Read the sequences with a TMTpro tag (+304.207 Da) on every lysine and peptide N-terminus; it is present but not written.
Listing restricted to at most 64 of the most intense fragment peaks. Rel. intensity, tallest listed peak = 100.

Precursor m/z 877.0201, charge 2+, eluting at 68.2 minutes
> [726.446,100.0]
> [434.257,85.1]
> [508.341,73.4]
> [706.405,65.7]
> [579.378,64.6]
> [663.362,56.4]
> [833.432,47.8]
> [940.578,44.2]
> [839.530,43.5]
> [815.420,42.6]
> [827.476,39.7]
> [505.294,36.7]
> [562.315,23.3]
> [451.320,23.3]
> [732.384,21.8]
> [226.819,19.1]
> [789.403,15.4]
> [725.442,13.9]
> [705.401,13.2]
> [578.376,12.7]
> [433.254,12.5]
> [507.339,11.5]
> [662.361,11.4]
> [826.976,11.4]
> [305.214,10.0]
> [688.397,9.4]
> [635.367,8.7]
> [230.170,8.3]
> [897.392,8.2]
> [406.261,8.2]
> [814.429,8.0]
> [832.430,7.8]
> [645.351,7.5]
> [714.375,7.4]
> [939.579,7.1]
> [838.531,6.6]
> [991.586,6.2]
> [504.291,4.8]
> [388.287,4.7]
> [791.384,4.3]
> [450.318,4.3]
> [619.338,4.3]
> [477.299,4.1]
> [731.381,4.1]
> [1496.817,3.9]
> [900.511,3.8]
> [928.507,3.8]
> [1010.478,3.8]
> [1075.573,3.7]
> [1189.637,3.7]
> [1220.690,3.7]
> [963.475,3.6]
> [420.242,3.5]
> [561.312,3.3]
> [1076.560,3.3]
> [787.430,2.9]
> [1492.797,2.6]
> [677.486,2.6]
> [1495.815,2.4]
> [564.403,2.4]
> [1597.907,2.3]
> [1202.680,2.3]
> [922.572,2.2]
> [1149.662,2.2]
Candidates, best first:
1. DQGADTALLIK 90%
Formula: C65[13C]14H135N15[15N]4O24; Share of listed intensity explained: 5%; Backbone bonds with an ion: 6 of 10; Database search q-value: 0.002; Source protein: Cell wall surface anchor family protein (Bd0704, Q6MPY4); Position in protein: 938-948; Species: Bdellovibrio bacteriovorus; Measured neutral mass: 1752.026 Da
Fragment ions: y1 (451.320), y2 (564.403), y3 (677.486), b1 (420.242), b5 (791.384), b7 (963.475), b8 (1076.560), b9 (1189.637), tag ion (305.214)

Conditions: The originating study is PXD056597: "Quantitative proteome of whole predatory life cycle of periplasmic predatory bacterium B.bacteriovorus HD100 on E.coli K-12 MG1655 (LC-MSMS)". The specimen is from Bdellovibrio bacteriovorus HD100. Experimental condition: strain: HD100 and K-12 MG1655; material: cell pellet; genotype: wild type; medium: Ca/HEPES buffer. The digest was prepared with trypsin. Measurements were performed with Orbitrap Fusion Lumos as the instrument.